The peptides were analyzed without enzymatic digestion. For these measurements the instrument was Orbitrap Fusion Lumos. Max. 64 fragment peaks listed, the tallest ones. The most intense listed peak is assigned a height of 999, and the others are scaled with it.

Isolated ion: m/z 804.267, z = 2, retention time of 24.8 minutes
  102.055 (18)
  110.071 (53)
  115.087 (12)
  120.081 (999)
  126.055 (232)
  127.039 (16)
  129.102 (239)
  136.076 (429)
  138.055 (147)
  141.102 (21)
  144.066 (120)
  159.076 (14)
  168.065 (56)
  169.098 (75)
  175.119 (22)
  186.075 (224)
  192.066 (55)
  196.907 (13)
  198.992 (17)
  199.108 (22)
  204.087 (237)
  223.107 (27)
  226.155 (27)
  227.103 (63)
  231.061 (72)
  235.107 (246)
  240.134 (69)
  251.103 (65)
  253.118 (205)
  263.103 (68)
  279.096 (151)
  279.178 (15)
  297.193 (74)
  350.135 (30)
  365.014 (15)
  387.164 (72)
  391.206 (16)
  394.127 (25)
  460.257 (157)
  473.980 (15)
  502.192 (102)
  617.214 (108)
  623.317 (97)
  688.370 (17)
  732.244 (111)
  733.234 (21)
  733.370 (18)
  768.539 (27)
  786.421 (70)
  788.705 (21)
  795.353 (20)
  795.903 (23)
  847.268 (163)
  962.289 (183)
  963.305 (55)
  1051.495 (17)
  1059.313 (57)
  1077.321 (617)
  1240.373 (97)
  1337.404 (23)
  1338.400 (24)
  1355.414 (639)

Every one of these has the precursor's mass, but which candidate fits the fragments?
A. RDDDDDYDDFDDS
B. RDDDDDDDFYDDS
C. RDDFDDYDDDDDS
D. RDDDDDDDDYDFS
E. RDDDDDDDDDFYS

Answer: D

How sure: confident, 99%
Peak labels: imm(F) = 120.081; imm(Y) = 136.076; DD internal = 231.061; y2-H2O = 235.107; DY-CO internal = 251.103; y2 = 253.118; DF internal = 263.103; DY internal = 279.096; y3-H2O = 350.135; b3 = 387.164; DDY internal = 394.127; b4 = 502.192; b5 = 617.214; b6 = 732.244; b7 = 847.268; b8 = 962.289; b9-H2O = 1059.313; b9 = 1077.321; b10 = 1240.373; b11-H2O = 1337.404; b11-NH3 = 1338.400; b11 = 1355.414